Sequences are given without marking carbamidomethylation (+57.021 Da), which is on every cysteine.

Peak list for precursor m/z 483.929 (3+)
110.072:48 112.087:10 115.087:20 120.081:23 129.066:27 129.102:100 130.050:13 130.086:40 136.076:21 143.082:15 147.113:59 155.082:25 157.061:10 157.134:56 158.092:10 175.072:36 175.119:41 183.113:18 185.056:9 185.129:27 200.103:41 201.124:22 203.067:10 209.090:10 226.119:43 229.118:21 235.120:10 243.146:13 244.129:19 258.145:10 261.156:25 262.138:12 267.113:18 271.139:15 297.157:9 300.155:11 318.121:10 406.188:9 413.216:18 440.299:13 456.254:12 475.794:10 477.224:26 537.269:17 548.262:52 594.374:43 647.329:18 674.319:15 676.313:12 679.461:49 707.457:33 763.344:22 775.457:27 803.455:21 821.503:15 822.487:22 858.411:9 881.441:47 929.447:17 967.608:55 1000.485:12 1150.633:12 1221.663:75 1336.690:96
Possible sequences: {"LDALRPHVAAACR": 0.99}
PTMs: only the fixed ones; Calculated monoisotopic mass: 1448.7671 Da; Share of listed intensity explained: 34%; Backbone bonds with an ion: 9 of 12; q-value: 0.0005; Protein: Nuclear pore complex protein Nup98-Nup96 (LOC118280944, A0A9R0F2A6); Residues: 1769-1781; Organism: Spodoptera frugiperda; Residues whose order the peaks leave open: L4-R5, P6-H7, A11-C12
Peak labels: 175.12 (y1); 406.19 (y3); 477.22 (y4); 548.26 (y5); 647.33 (y6); 881.44 (y8); 1150.63 (y10); 1221.66 (y11); 1336.69 (y12); 229.12 (b2); 300.16 (b3); 803.46 (b7); 158.09 (y1-NH3); 318.12 (y2-NH3); 201.12 (a2); 775.46 (a7); 456.25 (internal-DALR); 110.07 (imm. H); 112.09 (imm. R-NH3)

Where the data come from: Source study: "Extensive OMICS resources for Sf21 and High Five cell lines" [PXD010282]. Organisms in this study: Spodoptera frugiperda and Trichoplusia ni. Peptides were generated by digestion with trypsin. Multiply charged fragments may be listed at their singly charged m/z, since the data were charge-deconvoluted.